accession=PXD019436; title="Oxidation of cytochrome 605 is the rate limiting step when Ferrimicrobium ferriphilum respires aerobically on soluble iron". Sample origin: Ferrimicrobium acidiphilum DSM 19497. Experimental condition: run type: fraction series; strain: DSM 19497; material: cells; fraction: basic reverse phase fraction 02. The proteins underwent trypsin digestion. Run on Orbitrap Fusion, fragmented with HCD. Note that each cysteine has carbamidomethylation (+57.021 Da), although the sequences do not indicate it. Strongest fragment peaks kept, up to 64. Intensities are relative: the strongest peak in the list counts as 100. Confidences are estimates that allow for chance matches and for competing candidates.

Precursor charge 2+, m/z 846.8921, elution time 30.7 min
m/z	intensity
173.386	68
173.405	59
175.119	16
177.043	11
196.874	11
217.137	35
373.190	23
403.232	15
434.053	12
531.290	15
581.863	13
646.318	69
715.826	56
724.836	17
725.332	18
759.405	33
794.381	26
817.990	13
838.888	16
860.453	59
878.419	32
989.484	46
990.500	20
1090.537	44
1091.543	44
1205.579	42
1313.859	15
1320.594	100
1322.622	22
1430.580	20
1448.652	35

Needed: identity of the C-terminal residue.
Arginine (R).

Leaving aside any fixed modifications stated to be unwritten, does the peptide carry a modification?
No, none.

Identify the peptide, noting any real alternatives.
MLQDDTETIDQVER
Chance of being right: 0.99
Other possibilities: -

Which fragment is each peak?
y11	1320.594
y5	646.318
y7	860.453
y12-H2O++	715.826
y8	989.484
y9 isotope	1091.543
y9	1090.537
y10	1205.579
a2	217.137
y12	1448.652
y6	759.405
b3	373.190
y12++ isotope	725.332
y12++	724.836
y1	175.119
y4	531.290
y3	403.232

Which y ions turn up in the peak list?
y1, y3, y4, y5, y6, y7, y8, y9, y10, y11 and y12.

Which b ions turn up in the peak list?
b3.

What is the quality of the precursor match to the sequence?
The calculated value is m/z 846.8909, and the resulting error is +1.4 ppm.